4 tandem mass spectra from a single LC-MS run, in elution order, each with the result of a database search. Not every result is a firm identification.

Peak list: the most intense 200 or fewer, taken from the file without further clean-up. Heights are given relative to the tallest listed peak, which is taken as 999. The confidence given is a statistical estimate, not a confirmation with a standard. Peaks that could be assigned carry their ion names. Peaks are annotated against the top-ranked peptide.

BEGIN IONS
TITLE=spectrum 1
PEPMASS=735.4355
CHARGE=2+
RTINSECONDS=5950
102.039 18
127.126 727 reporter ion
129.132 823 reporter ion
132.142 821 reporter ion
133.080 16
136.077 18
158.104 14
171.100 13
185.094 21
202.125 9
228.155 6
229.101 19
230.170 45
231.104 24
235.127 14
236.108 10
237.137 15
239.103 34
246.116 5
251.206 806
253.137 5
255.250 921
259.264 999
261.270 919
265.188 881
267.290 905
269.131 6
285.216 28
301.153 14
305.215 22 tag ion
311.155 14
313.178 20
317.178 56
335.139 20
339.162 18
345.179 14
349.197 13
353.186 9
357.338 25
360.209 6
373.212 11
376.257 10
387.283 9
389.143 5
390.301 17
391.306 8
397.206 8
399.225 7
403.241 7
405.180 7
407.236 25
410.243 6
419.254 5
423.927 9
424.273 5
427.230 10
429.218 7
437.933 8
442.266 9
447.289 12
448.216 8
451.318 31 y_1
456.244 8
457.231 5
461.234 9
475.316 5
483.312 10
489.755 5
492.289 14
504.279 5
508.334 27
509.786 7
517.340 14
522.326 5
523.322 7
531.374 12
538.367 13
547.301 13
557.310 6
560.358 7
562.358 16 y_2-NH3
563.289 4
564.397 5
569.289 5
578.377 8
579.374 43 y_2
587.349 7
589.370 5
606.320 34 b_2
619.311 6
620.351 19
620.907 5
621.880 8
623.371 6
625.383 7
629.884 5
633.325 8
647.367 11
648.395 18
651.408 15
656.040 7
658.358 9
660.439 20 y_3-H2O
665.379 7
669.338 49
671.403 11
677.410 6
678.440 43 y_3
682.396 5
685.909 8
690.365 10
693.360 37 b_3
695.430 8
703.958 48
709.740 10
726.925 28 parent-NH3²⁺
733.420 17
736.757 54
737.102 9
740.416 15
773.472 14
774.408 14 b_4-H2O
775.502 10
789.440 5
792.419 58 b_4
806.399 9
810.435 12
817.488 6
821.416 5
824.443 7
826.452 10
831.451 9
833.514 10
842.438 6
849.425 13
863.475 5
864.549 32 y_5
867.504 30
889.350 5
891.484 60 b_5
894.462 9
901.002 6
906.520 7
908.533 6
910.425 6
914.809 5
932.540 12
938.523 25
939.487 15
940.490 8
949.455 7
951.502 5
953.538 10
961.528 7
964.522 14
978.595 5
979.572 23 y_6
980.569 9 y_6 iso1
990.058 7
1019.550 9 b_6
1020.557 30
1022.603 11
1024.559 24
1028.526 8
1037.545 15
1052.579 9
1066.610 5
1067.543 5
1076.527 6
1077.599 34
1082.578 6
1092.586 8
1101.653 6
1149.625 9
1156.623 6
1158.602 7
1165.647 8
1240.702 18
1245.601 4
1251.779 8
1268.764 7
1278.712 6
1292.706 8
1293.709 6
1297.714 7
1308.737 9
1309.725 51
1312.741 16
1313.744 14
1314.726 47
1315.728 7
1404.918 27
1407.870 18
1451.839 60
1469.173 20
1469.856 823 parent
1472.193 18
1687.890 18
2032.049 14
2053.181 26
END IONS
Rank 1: (tmtpro)-WDSVVQK(tmtpro)
Probability: 90%
Could also be: nothing close
Modifications: a TMTpro tag on the N-terminus and a TMTpro tag on K7
Chemical formula: C55[13C]14H110N12[15N]4O18
Mass error: +2.0 ppm

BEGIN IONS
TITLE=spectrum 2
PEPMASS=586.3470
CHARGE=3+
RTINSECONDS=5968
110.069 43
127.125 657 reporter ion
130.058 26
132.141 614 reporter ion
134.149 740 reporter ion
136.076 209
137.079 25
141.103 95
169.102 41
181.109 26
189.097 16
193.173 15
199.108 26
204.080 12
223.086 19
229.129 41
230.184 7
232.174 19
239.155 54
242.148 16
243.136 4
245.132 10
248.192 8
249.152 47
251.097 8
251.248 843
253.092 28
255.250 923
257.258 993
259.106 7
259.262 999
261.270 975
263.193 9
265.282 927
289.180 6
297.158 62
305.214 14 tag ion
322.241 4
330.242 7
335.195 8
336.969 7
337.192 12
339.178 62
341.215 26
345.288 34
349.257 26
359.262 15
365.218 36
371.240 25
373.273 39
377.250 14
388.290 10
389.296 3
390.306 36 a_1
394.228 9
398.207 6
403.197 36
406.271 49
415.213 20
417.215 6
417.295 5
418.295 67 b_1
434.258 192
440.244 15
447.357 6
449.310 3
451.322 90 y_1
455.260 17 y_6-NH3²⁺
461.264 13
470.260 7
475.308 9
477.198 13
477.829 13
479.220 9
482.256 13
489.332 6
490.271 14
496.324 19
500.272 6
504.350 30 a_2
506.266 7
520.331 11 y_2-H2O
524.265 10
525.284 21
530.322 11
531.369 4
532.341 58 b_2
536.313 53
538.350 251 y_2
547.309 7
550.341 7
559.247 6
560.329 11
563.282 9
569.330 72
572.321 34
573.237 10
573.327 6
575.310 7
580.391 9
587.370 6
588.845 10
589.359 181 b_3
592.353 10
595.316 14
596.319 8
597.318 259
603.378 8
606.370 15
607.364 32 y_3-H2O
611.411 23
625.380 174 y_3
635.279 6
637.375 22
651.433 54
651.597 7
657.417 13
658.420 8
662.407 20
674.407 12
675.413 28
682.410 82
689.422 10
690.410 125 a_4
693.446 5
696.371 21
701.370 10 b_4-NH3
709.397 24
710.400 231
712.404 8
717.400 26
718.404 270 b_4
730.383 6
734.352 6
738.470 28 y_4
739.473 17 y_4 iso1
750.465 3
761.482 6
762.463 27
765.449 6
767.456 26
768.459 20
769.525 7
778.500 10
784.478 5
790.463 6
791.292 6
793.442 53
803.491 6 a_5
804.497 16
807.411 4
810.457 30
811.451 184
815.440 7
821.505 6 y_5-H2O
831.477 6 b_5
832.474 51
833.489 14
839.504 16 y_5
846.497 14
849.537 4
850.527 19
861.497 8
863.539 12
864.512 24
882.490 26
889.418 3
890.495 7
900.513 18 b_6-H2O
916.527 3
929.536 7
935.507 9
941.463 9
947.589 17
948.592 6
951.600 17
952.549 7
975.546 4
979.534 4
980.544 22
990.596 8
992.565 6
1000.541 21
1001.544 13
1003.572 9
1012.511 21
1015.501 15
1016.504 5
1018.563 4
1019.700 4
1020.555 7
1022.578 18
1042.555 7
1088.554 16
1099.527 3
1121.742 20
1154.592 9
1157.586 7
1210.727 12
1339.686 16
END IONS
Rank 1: (tmtpro)-INGEISTISSK(tmtpro)
Probability: 90%
Could also be: nothing close
Modifications: a TMTpro tag on the N-terminus and a TMTpro tag on K11
Chemical formula: C64[13C]14H135N15[15N]4O25
Mass error: -2.0 ppm

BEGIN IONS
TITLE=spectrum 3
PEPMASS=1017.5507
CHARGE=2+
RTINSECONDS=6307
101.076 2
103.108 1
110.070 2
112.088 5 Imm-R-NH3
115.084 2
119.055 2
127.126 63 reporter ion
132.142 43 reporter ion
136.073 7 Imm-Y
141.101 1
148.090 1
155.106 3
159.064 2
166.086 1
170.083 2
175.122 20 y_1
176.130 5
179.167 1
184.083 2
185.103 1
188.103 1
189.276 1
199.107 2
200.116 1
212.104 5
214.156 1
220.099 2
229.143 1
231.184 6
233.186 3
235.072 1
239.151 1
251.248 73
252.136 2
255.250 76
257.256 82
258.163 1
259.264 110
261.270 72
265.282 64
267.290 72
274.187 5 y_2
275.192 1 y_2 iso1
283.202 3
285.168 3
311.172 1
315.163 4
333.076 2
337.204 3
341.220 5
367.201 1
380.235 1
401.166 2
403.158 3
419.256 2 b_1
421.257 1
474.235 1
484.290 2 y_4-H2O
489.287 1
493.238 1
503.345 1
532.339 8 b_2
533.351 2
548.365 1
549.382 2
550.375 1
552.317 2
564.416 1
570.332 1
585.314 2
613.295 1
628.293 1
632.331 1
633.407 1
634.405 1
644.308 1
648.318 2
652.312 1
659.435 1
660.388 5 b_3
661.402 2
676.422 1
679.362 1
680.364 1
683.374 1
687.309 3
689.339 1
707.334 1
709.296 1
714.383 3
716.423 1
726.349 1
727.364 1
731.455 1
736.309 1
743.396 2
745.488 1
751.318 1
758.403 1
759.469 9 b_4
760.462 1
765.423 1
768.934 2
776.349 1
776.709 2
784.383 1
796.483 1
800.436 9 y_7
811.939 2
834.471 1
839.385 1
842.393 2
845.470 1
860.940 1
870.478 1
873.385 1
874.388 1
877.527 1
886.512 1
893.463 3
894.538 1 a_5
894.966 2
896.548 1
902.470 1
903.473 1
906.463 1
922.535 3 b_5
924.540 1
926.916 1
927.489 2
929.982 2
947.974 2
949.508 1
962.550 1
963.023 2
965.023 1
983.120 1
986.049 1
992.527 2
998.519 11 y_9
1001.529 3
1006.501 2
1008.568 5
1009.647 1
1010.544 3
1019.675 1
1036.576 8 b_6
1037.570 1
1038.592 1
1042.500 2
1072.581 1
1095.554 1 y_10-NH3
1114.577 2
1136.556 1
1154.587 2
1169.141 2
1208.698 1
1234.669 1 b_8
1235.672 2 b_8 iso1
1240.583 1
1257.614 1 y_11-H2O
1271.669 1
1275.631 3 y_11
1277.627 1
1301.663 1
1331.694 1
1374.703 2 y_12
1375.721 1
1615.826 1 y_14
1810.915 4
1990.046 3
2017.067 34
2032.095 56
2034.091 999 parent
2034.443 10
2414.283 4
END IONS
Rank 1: (tmtpro)-NIQVYNPTPNSLDVR
Probability: 60%
Could also be: other (prob. 40%)

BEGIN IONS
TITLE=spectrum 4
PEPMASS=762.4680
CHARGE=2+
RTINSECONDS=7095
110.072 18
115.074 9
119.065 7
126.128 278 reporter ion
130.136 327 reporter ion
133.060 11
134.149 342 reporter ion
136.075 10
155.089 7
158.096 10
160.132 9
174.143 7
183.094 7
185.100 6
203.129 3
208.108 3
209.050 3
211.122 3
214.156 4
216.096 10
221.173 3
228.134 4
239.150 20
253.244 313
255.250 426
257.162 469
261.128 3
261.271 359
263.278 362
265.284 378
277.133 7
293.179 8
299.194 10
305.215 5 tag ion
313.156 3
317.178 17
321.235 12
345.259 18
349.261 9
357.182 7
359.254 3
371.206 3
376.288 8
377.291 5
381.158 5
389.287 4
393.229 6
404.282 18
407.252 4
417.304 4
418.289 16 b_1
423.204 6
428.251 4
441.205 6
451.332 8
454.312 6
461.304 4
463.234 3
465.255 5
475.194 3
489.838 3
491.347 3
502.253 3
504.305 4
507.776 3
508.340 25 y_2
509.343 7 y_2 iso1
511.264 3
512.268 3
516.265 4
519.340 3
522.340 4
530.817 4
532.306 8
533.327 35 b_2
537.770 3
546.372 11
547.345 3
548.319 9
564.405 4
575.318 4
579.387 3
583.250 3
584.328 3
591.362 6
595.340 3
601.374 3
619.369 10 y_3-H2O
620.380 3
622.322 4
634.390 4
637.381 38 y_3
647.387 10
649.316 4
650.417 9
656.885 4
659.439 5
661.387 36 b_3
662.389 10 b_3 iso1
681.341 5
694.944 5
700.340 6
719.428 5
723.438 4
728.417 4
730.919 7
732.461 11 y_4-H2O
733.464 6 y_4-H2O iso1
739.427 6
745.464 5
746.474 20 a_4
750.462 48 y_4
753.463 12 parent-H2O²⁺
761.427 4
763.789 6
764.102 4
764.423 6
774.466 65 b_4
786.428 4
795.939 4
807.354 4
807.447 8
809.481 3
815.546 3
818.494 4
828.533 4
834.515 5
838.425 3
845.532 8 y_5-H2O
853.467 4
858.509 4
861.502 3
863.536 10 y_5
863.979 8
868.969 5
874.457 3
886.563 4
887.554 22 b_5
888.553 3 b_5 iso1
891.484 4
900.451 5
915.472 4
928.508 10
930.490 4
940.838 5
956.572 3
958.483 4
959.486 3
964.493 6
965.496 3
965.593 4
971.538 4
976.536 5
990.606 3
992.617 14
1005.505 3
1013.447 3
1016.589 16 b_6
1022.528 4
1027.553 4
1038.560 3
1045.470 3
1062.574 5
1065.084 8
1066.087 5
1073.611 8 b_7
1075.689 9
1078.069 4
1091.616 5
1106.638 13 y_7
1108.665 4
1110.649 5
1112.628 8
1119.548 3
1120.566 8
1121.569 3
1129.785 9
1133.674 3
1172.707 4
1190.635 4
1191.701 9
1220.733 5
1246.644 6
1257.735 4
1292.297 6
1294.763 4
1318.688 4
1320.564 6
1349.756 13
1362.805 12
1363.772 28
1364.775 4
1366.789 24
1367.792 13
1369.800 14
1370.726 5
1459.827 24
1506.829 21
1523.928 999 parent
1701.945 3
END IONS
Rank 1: (tmtpro)-LDQIIEGK(tmtpro)
Probability: 90%
Could also be: nothing close
Modifications: a TMTpro tag on the N-terminus and a TMTpro tag on K8
Chemical formula: C56[13C]14H120N12[15N]4O20
Mass error: -0.1 ppm

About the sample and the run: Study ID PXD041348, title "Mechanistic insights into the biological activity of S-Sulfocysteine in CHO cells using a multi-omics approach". The specimen is from Cricetulus griseus. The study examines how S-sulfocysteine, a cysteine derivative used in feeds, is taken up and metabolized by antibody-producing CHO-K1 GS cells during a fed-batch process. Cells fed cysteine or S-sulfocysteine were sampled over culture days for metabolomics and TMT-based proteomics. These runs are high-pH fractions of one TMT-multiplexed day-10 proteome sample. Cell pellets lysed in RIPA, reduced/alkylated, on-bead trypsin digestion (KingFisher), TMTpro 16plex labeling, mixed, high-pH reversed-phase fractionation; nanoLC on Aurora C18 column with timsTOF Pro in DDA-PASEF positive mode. Conditions of this sample: run type: fraction series; strain: CHO-K1 GS; material: cells; extract: tryptic peptides, high pH reversed-phase fraction; fraction: fraction 3. The protease used was trypsin. The spectra were recorded on timsTOF Pro.